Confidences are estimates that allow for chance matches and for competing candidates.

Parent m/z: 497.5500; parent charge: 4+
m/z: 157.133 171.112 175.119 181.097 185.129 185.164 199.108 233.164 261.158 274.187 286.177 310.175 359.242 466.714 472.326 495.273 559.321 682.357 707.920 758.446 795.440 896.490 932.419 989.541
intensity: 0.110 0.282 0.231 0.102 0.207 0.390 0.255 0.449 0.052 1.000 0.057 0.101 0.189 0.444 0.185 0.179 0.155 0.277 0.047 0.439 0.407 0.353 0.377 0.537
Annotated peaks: 274.187 (y2); 989.541 (y8); 758.446 (y13++); 175.119 (y1); 495.273 (y8++); 559.321 (y9++); 286.177 (int(TAI)); 707.920 (y12++)
Best match: MKLVTAIIKPFKLDDVR - 90%
Modified residues: none
Error: +0.5 ppm
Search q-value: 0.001
Protein match: Activator of NRII(GlnL/NtrB) phosphatase (glnK, Q88CE7)
Organism: Pseudomonas putida
Observed mass: 1986.171 Da
Order taken from the database: M1-V4, A6-I8, P10-D15

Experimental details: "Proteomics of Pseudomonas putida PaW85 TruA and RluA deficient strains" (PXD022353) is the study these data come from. Species of origin: Pseudomonas putida KT2440. Experimental condition: strain: PaW85 (KT2440 isogenic); material: whole cells; genotype: wild type; medium: M9 glucose + casamino acids; time: mid-log phase. Proteins were proteolysed with trypsin. The peptides were measured on LTQ Orbitrap XL.